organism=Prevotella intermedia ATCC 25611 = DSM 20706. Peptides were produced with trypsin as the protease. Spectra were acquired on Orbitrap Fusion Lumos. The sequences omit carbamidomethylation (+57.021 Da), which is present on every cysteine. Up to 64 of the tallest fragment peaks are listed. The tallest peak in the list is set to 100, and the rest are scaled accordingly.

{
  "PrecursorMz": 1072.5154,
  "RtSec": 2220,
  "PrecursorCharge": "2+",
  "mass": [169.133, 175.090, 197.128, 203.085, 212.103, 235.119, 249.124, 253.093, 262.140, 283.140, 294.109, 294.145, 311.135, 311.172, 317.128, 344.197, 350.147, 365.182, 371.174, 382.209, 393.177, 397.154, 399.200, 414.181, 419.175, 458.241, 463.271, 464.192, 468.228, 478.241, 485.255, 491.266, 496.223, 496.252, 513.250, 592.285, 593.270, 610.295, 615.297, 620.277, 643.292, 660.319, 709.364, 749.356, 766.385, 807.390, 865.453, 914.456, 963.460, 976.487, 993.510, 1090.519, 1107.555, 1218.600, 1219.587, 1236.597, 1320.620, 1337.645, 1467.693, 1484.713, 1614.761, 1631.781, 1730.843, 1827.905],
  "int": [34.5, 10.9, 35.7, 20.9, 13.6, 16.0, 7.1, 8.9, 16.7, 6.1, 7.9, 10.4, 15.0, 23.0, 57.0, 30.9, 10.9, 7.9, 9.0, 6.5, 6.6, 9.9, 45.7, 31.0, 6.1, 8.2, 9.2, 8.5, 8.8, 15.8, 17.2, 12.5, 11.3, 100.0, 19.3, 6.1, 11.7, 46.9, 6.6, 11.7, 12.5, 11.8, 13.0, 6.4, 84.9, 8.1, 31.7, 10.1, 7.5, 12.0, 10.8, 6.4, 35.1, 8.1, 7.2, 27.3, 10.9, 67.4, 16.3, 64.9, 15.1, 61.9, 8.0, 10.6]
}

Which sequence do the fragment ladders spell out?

The precursor ion at m/z 1072.5154 carries charge 2+, so its neutral mass is 2143.016 Da.

Here is the y series, read from the C-terminus and starting from water plus a proton (19.018):
y2 262.140: +243.122 = possibly D + K, or R + S (order not shown)
y3 399.200: +137.060 = H
y4 496.252: +97.052 = P
y5 610.295: +114.043 = N
y6 709.364: +99.069 = V
y7 766.385: +57.021 = G
y8 865.453: +99.068 = V
y9 993.510: +128.057 = Q
y10 1107.555: +114.045 = N
y11 1236.597: +129.042 = E
y12 1337.645: +101.048 = T
y13 1484.713: +147.068 = F
y14 1631.781: +147.068 = F
y15 1730.843: +99.062 = V
y16 1827.905: +97.062 = P
Subtracting the last y ion from MH+: 316.12 = possibly C(+57.02) + R (order not shown)

b ladder from the N-terminus, baseline proton = 1.007:
b2 203.085: +202.078 = possibly A + M, or D + S, or T + T (order not shown)
b3 317.128: +114.043 = N
b4 414.181: +97.053 = P
b5 513.250: +99.069 = V
b6 660.319: +147.069 = F
b7 807.390: +147.071 = F

Reading, N- to C-terminus: [202.078]NPVFFTENQVGVNPH[243.122] (unresolved stretches are given as masses).

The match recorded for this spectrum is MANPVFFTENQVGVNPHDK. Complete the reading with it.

202.078 Da is MA, whose residues add up to 202.078.
243.122 Da is DK, whose residues add up to 243.122.
Its calculated mass is 2143.016 Da, and the precursor gives 2143.016.

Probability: 99%
Ion assignments: 169.133 -> int. PV-CO; 175.090 -> a2; 197.128 -> int. PV; 203.085 -> b2; 212.103 -> int. NP; 235.119 -> int. PH; 249.124 -> int. FT; 253.093 -> int. HD; 262.140 -> y2; 283.140 -> int. ANP; 311.172 -> int. NPV; 317.128 -> b3; 344.197 -> int. PVF; 350.147 -> int. PHD; 382.209 -> int. ANPV; 397.154 -> b4-NH3; 399.200 -> y3; 414.181 -> b4; 458.241 -> int. NPVF; 464.192 -> int. NPHD; 478.241 -> y4-H2O; 485.255 -> a5; 491.266 -> int. PVFF; 496.223 -> b5-NH3; 496.252 -> y4; 513.250 -> b5; 592.285 -> y5-H2O; 593.270 -> y5-NH3; 610.295 -> y5; 643.292 -> b6-NH3; 660.319 -> b6; 709.364 -> y6; 749.356 -> y7-NH3; 766.385 -> y7; 807.390 -> b7; 865.453 -> y8; 914.456 -> y16++; 976.487 -> y9-NH3; 993.510 -> y9; 1090.519 -> y10-NH3; 1107.555 -> y10; 1236.597 -> y11; 1320.620 -> y12-NH3; 1337.645 -> y12; 1467.693 -> y13-NH3; 1484.713 -> y13; 1614.761 -> y14-NH3; 1631.781 -> y14; 1730.843 -> y15; 1827.905 -> y16